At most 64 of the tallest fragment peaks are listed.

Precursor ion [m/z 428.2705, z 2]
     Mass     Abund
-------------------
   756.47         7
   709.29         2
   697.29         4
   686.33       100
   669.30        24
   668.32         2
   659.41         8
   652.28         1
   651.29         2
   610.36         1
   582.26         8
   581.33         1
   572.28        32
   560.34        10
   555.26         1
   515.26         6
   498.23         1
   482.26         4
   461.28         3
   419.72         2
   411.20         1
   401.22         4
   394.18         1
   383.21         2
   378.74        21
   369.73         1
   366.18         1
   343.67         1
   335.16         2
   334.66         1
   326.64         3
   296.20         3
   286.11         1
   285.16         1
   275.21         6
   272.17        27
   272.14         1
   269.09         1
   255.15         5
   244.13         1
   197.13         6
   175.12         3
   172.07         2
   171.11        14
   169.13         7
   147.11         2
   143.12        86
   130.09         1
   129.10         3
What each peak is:
ion	m/z
y1 +K	147.11
y2 +K	275.21
y4 +AD	461.28
y5 +V	560.34
y6 +V	659.41
y7 +P	756.47
y7(2+)	378.74
b2 +VP	197.13
b3 +V	296.20
b6 +VAD	581.33
y1-H2O	129.10
y1-NH3	130.09
y7-H2O(2+)	369.73
a2	169.13
Shortlist:
1. VPVVADKK - very high
Modifications: none | Formula: C39H70N10O11 | Theoretical neutral mass: 854.5226 Da | Precursor error: +4.5 ppm | Bond coverage: 6 of 7 | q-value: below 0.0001 | Protein's organism: Acididesulfobacillus acetoxydans
Another precursor seems to contribute: GINGNEPR (2+), giving b2 171.11, y1 175.12, y2 272.17, b3 285.16, y3 401.22, y4 515.26, y5 572.28, y6 686.33

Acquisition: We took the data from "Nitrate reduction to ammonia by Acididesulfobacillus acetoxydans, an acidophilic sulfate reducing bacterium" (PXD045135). Sample: Acididesulfobacillus acetoxydans. The sample: strain: DSM 29876; material: cells; medium: anoxic basal medium with glycerol and yeast extract; time: mid-exponential phase; treatment: nitrate as electron acceptor (20 mM nitrate). Digestion enzyme: trypsin. Instrument = Orbitrap Exploris 480; fragmentation = HCD.